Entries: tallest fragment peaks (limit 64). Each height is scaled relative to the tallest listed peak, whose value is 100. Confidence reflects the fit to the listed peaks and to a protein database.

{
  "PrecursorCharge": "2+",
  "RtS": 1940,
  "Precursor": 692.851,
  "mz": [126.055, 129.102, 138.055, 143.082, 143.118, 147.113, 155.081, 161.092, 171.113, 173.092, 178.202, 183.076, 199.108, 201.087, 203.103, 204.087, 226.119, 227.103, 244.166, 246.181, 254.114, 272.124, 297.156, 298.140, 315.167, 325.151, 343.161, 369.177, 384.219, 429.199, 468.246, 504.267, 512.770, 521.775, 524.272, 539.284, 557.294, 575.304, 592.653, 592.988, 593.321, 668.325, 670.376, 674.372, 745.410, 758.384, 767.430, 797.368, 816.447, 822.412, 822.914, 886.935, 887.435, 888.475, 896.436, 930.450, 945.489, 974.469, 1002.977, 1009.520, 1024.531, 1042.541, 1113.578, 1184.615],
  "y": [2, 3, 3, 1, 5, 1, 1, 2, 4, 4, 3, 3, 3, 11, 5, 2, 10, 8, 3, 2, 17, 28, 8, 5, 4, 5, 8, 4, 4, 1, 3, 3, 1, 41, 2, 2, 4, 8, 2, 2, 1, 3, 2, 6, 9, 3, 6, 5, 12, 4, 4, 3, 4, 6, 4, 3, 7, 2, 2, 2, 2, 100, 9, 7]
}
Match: EAAAPEAAVAEEVK, 99%
Monoisotopic mass: 1383.6882 Da
Intensity explained: 77%
Bond coverage: 11 of 13
Assignments:
| m/z | ion |
|---|---|
| 147.113 | y1 |
| 246.181 | y2 |
| 504.267 | y4 |
| 575.304 | y5 |
| 674.372 | y6 |
| 745.410 | y7 |
| 816.447 | y8 |
| 945.489 | y9 |
| 1042.541 | y10 |
| 521.775 | y10 2+ |
| 1113.578 | y11 |
| 557.294 | y11 2+ |
| 1184.615 | y12 |
| 201.087 | b2 |
| 272.124 | b3 |
| 343.161 | b4 |
| 129.102 | y1-H2O |
| 1024.531 | y10-H2O |
| 512.770 | y10-H2O 2+ |
| 183.076 | b2-H2O |
| 254.114 | b3-H2O |
| 325.151 | b4-H2O |
| 173.092 | a2 |
| 315.167 | a4 |
| 143.082 | int. AA |
| 143.118 | int. AV-CO |
| 171.113 | int. AV |
| 199.108 | int. PE-CO |
| 227.103 | int. PE |
| 298.140 | int. APE |
| 369.177 | int. AAPE |
| 429.199 | int. VAEE |
| 468.246 | int. PEAAV |
| 539.284 | int. PEAAVA |

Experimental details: Species: Physcomitrium patens. The sample: material: gametophore; extract: endogenous peptides. No enzymatic digestion preceded the measurement of these peptides. The instrument in this experiment was Q Exactive HF; ions were fragmented by HCD.